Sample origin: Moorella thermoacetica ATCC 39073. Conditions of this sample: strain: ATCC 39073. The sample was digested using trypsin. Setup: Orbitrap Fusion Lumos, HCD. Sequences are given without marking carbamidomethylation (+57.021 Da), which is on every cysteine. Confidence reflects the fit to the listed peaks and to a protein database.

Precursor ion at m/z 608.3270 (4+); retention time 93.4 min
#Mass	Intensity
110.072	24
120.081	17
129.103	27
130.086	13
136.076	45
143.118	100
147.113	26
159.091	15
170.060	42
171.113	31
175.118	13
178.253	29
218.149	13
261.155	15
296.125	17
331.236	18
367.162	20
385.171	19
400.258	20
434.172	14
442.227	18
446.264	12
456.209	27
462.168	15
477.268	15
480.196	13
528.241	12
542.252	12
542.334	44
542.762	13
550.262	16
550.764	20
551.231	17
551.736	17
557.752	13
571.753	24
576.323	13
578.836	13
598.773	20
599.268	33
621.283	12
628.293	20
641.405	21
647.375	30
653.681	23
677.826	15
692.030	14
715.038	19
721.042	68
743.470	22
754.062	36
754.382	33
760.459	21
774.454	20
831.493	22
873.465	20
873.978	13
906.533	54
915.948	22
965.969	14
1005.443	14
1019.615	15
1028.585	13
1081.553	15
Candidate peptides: {"GLVSDGGVHSHLDHLYALLDLAK": "99%"}
Modifications: none
Molecular formula: C109H172N30O33
Monoisotopic mass: 2429.2703 Da
Error: +3.5 ppm
Explained intensity: 40%
Bonds covered: 13 of 22
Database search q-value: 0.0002
Specificity: one end was not made by the enzyme
Order taken from the database: G1-L2, G6-V8, H9-D13, A17-L19
Annotated peaks: y1 147.113 | y2 218.149 | y3 331.236 | y4 446.264 | y7 743.470 | y8 906.533 | y9 1019.615 | y10^2 578.836 | y15^2 873.465 | y18^3 653.681 | y19^3 692.030 | y20^3 721.042 | y21^3 754.062 | b2 171.113 | y1-H2O 129.103 | y1-NH3 130.086 | a2 143.118 | immonium H 110.072 | immonium Y 136.076